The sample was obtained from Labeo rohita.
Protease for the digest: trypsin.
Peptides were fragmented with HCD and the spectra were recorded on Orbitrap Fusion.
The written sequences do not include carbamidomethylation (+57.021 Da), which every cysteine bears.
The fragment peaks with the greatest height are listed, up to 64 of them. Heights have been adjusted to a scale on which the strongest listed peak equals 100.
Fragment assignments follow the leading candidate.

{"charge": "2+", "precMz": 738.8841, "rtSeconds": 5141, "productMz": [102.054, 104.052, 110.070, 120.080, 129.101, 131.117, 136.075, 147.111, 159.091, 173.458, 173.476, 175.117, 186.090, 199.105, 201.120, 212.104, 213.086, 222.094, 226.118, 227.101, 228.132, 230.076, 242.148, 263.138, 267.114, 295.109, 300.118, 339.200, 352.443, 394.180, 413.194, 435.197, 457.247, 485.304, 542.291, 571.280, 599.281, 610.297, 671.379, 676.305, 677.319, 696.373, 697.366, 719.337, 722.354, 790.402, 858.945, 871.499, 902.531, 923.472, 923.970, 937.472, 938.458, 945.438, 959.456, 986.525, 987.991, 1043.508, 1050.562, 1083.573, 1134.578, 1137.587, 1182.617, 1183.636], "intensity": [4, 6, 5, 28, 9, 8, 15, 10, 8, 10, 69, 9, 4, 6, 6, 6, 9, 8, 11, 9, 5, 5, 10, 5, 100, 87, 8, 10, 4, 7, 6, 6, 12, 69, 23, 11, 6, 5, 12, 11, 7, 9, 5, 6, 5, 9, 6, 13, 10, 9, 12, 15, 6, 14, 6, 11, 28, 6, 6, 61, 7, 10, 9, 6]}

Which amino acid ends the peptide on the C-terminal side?
Lysine (K)

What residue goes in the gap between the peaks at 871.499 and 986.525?
Measured gap 115.026 versus residue mass 115.027: a match to aspartate (D).

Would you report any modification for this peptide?
No, none.

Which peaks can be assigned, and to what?
y1+ (147.11) | y4+ (485.30) | y5+ (671.38) | y7+ (871.50) | y8+ (986.53) | y9+ (1083.57) | y9++ (542.29) | b2+ (295.11) | b3+ (394.18) | y1-H2O+ (129.10) | a2+ (267.11) | internal SL (201.12) | internal PD (213.09) | internal PQ (226.12) | internal QI (242.15) | internal YV (263.14) | internal PDS (300.12) | internal PQI (339.20) | internal PDSLW (599.28) | immonium M (104.05) | immonium Y (136.08) | immonium W (159.09)

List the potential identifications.
1. MYVPDSLWPQIK, probability 99%

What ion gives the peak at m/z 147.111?
The ion observed at m/z 147.111 is y1+. It represents the last residue (K), charge 1+.

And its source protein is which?
Multifunctional fusion protein (H4Q32_023163, A0ABQ8M9U9), residues 400 to 411; the same sequence is also encoded elsewhere (other genes: 1).

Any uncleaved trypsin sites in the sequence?
There are none.